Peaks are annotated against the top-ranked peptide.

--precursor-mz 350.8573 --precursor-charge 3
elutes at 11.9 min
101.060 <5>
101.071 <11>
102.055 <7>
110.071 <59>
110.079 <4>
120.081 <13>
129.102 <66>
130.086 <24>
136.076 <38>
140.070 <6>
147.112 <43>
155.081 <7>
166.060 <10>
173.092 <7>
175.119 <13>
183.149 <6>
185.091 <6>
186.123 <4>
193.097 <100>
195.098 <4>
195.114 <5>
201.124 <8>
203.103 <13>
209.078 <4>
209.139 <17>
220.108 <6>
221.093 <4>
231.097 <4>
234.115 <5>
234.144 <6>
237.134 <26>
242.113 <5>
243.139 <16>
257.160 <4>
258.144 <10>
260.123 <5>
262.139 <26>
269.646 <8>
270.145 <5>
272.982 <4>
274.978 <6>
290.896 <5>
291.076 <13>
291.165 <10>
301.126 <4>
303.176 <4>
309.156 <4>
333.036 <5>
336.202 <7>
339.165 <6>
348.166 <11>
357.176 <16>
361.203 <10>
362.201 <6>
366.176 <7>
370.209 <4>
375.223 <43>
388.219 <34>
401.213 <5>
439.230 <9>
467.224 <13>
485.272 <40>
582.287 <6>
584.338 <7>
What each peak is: 129.102 y1-H2O, 110.071 Imm-H, 147.112 y1, 485.272 y5, 388.219 y4, 130.086 y1-NH3, 243.139 y5++, 203.103 a2, 467.224 b4, 348.166 int. EVH-H2O, 291.165 y3, 361.203 y7++, 439.230 a4, 336.202 int. VHV, 366.176 int. EVH, 584.338 y6, 102.055 Imm-E, 339.165 int. PPGS, 234.144 y2, 234.115 b4++, 242.113 int. PGS, 231.097 b2, 370.209 y4-H2O
Match: TEVHVPPGSK - 0.99
Share of listed intensity explained: 46%; Backbone bonds with an ion: 8 of 9; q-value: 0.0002; Neutral mass: 1049.550 Da

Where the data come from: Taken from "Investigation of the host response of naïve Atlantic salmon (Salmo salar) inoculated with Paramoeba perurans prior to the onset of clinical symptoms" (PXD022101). The specimen is from Salmo salar. Recorded for this sample: material: blood serum. The protease here was trypsin. These are HCD spectra acquired on Q Exactive.